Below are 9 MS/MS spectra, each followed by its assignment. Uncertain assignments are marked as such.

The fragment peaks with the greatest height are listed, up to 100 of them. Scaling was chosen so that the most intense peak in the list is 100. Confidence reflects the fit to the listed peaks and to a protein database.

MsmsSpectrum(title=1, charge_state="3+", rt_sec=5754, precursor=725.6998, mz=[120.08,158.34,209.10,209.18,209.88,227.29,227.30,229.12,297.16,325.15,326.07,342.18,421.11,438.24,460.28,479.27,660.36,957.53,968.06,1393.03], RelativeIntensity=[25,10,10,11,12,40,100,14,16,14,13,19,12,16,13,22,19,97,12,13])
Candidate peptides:
1. QGGVLVDMTTSEPSLAEEIAK: 60%
Identified fragments: 325.15 = b4-NH3 | 342.18 = b4 | 438.24 = b5-NH3 | 460.28 = y4 | 479.27 = y9^2 | 660.36 = y6 | 957.53 = y9

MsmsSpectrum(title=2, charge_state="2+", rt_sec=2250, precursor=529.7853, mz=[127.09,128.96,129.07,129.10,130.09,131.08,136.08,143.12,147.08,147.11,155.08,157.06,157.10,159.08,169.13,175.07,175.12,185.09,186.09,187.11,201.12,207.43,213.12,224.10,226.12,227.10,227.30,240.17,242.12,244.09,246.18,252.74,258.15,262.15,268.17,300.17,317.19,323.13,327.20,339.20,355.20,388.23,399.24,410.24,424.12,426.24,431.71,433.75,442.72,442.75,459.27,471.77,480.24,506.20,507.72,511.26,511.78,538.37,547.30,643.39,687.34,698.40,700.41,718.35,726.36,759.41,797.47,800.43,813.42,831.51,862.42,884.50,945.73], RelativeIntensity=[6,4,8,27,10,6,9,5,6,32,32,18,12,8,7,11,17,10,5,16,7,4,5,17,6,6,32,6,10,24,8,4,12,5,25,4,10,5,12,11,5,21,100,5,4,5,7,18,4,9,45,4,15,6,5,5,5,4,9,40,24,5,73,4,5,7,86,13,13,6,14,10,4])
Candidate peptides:
1. SSSPGLAAAAAR: 99%
Identified fragments: 127.09 = internal PG-CO | 147.08 = a2 | 155.08 = internal PG | 157.06 = b2-H2O | 157.10 = internal SP-CO | 175.07 = b2 | 175.12 = y1 | 185.09 = internal SP | 224.10 = internal SPG-H2O | 242.12 = internal SPG | 244.09 = b3-H2O | 268.17 = internal PGL | 300.17 = y3-NH3 | 317.19 = y3 | 327.20 = internal LAAA | 339.20 = internal PGLA | 355.20 = internal SPGL | 388.23 = y4 | 399.24 = y9^2 | 410.24 = internal PGLAA | 433.75 = y10-H2O^2 | 442.75 = y10^2 | 459.27 = y5 | 511.26 = b6-H2O | 643.39 = y7 | 700.41 = y8 | 797.47 = y9 | 813.42 = b10 | 884.50 = y10

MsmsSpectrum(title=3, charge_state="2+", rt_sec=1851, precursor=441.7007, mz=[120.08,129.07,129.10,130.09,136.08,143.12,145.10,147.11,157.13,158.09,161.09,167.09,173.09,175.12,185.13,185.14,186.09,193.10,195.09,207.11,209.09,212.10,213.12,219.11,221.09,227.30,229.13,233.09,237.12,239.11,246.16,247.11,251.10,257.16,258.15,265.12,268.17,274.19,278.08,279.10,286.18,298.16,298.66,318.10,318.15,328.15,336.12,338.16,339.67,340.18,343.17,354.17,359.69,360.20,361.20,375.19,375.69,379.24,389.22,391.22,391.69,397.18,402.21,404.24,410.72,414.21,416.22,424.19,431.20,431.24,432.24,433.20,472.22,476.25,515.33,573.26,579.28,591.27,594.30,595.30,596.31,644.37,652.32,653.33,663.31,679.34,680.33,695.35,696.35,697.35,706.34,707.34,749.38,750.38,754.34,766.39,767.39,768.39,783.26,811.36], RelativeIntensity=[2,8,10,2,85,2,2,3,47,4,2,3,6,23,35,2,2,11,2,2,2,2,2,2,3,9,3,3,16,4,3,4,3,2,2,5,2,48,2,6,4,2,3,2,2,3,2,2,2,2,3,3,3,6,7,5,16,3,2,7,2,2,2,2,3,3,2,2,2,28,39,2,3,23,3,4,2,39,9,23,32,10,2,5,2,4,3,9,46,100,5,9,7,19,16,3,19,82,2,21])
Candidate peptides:
1. AGYDSDVR: 99%
Identified fragments: 129.07 = b2 | 136.08 = imm. Y | 158.09 = y1-NH3 | 175.12 = y1 | 257.16 = y2-NH3 | 274.19 = y2 | 318.10 = internal DSD | 336.12 = internal GYD | 389.22 = y3 | 397.18 = y7-H2O^2 | 476.25 = y4 | 573.26 = y5-H2O | 591.27 = y5 | 754.34 = y6 | 811.36 = y7

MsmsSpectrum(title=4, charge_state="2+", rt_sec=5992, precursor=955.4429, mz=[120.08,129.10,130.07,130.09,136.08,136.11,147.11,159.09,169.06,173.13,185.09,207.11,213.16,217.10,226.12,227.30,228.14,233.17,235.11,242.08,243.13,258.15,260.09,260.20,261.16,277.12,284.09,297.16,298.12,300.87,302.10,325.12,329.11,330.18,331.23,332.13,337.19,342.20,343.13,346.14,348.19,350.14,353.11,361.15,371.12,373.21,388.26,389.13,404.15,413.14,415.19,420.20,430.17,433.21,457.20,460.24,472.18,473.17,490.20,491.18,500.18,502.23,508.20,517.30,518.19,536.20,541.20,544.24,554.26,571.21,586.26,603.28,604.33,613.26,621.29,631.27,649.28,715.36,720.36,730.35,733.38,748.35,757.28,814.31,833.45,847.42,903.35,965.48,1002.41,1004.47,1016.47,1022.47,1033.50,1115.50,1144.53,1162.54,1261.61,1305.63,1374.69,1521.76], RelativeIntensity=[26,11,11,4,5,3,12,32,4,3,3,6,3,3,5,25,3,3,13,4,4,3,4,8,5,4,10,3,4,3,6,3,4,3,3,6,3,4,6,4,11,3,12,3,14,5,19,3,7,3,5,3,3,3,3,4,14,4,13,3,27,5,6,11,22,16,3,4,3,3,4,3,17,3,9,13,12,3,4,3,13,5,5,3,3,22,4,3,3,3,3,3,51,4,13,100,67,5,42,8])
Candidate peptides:
1. EGDSFLVEWNESEGALK: 99%
Identified fragments: 120.08 = imm. F | 129.10 = y1-H2O | 130.09 = y1-NH3 | 147.11 = y1 | 159.09 = imm. W | 169.06 = b2-H2O | 207.11 = internal SF-CO | 213.16 = internal LV | 217.10 = internal SF-H2O | 233.17 = internal FL-CO | 235.11 = internal SF | 242.08 = internal GDS-H2O | 260.09 = internal GDS | 260.20 = y2 | 261.16 = internal FL | 284.09 = b3-H2O | 302.10 = b3 | 330.18 = internal SFL-H2O | 331.23 = y3 | 332.13 = internal DSF-H2O | 342.20 = internal LVE | 348.19 = internal SFL | 350.14 = internal DSF | 371.12 = b4-H2O | 388.26 = y4 | 389.13 = b4 | 430.17 = internal EWN | 508.20 = a5 | 517.30 = y5 | 518.19 = b5-H2O | 536.20 = b5 | 604.33 = y6 | 621.29 = a6 | 631.27 = b6-H2O | 649.28 = b6 | 715.36 = y7-H2O | 720.36 = a7 | 730.35 = b7-H2O | 733.38 = y7 | 748.35 = b7 | 847.42 = y8 | 1016.47 = y9-NH3 | 1033.50 = y9 | 1144.53 = y10-H2O | 1162.54 = y10 | 1261.61 = y11 | 1374.69 = y12 | 1521.76 = y13

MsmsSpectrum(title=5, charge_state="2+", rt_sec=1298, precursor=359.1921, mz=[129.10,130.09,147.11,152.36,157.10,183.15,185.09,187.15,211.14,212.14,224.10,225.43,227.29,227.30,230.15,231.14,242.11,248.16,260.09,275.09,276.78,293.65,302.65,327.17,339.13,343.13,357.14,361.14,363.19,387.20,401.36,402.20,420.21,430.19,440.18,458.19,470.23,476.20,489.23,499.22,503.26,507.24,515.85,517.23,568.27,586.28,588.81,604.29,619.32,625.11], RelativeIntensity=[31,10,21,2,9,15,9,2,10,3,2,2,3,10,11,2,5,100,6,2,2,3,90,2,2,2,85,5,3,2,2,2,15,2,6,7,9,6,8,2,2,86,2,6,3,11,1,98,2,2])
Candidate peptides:
1. LPSGDTK: 99%
Identified fragments: 129.10 = y1-H2O | 130.09 = y1-NH3 | 147.11 = y1 | 157.10 = internal PS-CO | 183.15 = a2 | 185.09 = internal PS | 211.14 = b2 | 224.10 = internal PSG-H2O | 230.15 = y2-H2O | 231.14 = y2-NH3 | 242.11 = internal PSG | 248.16 = y2 | 260.09 = internal SGD | 293.65 = y6-H2O^2 | 302.65 = y6^2 | 357.14 = internal PSGD | 361.14 = internal SGDT | 363.19 = y3 | 402.20 = y4-H2O | 420.21 = y4 | 458.19 = internal PSGDT | 470.23 = b5 | 489.23 = y5-H2O | 507.24 = y5 | 586.28 = y6-H2O | 604.29 = y6

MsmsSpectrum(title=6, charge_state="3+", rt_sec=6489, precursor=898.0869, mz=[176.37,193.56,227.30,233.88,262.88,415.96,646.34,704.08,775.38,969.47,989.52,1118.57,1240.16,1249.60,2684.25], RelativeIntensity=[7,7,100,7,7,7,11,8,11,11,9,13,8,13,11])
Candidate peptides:
1. QQAQEAAELQTNMMETLEAADLEK: 90%
Identified fragments: 646.34 = y6 | 775.38 = y7 | 969.47 = b9 | 989.52 = y9 | 1118.57 = y10 | 1249.60 = y11

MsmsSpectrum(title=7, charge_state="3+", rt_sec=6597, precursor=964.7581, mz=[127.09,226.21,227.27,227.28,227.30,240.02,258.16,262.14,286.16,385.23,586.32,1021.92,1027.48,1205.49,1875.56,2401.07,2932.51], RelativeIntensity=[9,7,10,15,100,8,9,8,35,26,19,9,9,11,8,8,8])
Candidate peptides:
1. VWVVYGFNGC[+45.9877]EVDDVHYYDPVQDK: 60%
Identified fragments: 258.16 = a2 | 262.14 = y2 | 286.16 = b2 | 385.23 = b3 | 586.32 = y5 | 1027.48 = y8

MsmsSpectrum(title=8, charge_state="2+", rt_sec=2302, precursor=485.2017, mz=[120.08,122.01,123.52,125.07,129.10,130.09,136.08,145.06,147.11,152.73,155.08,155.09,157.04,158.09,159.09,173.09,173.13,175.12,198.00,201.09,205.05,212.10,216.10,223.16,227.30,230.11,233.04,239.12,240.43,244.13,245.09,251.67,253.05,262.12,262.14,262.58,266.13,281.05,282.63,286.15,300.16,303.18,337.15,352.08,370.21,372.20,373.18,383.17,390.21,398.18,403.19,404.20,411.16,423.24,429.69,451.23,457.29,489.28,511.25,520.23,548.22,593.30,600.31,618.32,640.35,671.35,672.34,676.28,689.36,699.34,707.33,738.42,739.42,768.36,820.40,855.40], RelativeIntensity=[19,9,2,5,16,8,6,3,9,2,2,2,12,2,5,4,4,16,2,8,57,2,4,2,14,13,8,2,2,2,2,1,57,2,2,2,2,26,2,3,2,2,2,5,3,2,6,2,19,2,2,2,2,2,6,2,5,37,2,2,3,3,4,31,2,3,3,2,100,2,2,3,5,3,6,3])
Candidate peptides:
1. C[+45.9877]MAEVSQR: 99%
Identified fragments: 122.01 = a1 | 158.09 = y1-NH3 | 173.09 = internal AE-CO | 175.12 = y1 | 201.09 = internal AE | 216.10 = internal SQ | 253.05 = a2 | 281.05 = b2 | 286.15 = y2-NH3 | 300.16 = internal AEV | 303.18 = y2 | 352.08 = b3 | 372.20 = y3-H2O | 373.18 = y3-NH3 | 390.21 = y3 | 489.28 = y4 | 600.31 = y5-H2O | 618.32 = y5 | 671.35 = y6-H2O | 689.36 = y6 | 820.40 = y7

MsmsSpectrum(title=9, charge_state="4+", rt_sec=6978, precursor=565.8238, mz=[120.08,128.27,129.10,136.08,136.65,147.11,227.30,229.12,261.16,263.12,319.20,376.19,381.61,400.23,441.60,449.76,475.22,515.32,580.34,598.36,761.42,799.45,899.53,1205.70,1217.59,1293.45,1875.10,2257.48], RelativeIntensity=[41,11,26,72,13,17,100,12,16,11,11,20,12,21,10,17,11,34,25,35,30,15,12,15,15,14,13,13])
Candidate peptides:
1. KLQLDYLDLFLVHFPVATK: 90%
Identified fragments: 120.08 = imm. F | 129.10 = y1-H2O | 136.08 = imm. Y | 147.11 = y1 | 229.12 = internal LD | 261.16 = internal LF | 319.20 = y3 | 376.19 = internal DLF | 400.23 = y7^2 | 449.76 = y8^2 | 515.32 = y5 | 580.34 = b5-H2O | 598.36 = b5 | 761.42 = b6 | 799.45 = y7

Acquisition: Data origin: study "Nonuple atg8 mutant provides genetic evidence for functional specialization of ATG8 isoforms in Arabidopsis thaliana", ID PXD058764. Material from Arabidopsis thaliana was analysed. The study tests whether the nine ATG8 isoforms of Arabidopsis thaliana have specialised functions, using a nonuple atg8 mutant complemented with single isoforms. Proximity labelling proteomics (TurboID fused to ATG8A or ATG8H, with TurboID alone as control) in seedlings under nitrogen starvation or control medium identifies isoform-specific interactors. Sample conditions: strain: Col-0; material: seedlings, 7-day-old; extract: streptavidin pull-down of biotinylated proteins, on-bead trypsin digest. The proteins were cleaved with trypsin. The fragmentation method was HCD, and the measurements were made on Orbitrap Exploris 480.